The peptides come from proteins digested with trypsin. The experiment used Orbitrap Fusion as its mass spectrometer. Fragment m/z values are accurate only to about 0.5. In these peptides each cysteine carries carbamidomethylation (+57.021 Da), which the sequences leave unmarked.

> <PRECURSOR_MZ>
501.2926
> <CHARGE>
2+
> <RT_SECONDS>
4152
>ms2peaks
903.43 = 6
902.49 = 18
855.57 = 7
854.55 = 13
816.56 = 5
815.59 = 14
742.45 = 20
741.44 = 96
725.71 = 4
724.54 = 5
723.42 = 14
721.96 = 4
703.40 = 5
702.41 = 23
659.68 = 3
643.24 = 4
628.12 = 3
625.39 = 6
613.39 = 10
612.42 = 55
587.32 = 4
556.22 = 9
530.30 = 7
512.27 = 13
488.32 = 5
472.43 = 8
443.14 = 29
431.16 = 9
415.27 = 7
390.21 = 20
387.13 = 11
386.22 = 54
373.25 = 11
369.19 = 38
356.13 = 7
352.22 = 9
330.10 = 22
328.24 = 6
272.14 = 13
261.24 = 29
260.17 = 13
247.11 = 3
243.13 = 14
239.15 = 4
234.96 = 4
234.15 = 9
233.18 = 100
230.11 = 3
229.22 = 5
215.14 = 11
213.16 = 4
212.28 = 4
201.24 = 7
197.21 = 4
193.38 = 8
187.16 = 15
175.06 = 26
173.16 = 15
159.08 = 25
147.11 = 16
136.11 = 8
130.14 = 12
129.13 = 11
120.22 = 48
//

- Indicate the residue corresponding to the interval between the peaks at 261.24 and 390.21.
  The spacing of 128.97 matches glutamate (E), whose residue mass is 129.04.

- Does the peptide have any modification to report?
  No modifications to list.

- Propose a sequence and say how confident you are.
  FLELLPNR
Reliability: very strong, 99%

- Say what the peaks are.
  y1+ +R at 175.06, y3+ +PN at 386.22, y5+ +LL at 612.42, y6+ +E at 741.44, y7+ +L at 854.55, b2+ +FL at 261.24, b3+ +E at 390.21, y2-NH3+ at 272.14, y3-NH3+ at 369.19, y6-H2O+ at 723.42, b2-H2O+ at 243.13, a2+ at 233.18, y3+ M+1 at 387.13, y5+ M+1 at 613.39, y6-H2O+ M+1 at 724.54, y6+ M+1 at 742.45, y7+ M+1 at 855.57

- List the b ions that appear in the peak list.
  b2 and b3.